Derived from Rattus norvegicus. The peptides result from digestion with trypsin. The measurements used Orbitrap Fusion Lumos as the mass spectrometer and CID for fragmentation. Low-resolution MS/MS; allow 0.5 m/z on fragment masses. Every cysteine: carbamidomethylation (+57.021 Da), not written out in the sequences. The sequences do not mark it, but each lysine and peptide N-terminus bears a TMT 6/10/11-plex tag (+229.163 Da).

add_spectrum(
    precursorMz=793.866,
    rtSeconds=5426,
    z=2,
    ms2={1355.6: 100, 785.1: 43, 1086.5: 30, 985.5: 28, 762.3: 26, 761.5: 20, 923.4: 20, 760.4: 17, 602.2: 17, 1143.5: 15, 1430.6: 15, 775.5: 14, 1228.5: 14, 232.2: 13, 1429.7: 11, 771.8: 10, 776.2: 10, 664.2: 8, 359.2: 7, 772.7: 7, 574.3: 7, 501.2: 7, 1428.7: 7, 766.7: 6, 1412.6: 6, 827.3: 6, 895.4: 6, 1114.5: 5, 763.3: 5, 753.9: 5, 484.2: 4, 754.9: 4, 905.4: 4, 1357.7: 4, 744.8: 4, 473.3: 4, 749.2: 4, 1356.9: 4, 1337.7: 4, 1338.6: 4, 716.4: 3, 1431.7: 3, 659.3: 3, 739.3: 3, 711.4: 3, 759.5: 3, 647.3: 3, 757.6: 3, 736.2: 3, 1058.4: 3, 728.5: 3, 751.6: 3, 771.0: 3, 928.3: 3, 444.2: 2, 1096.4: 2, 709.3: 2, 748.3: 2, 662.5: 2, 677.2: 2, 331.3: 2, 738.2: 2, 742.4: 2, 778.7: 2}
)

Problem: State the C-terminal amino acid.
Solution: Residue: arginine (R).

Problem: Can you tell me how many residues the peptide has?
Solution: The peptide is 12 residues long.

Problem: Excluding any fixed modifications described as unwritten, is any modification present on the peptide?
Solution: No, none to report.

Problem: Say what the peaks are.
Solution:
232.2: y(2)
444.2: y(4)
501.2: y(5)
664.2: y(6)
827.3: y(7)
985.5: y(9)
1114.5: y(10)
1228.5: y(11)
359.2: b(1)
473.3: b(2)
602.2: b(3)
659.3: b(4)
760.4: b(5)
923.4: b(6)
1086.5: b(7)
1143.5: b(8)
1355.6: b(10)
1412.6: b(11)
647.3: y(6)-17
1096.4: y(10)-18
742.4: b(5)-18
905.4: b(6)-18
1337.7: b(10)-18
331.3: a(1)
574.3: a(3)
785.1: p-18^2+

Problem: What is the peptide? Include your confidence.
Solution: {"ENEGTYYGPDGR": "almost certain, 99%"}

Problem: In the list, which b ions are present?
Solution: b1, b2, b3, b4, b5, b6, b7, b8, b10 and b11.

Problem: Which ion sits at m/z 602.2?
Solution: Identity of m/z 602.2: b(3) - the first 3 residues (ENE), charge 1+.

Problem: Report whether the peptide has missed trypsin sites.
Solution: No site was missed.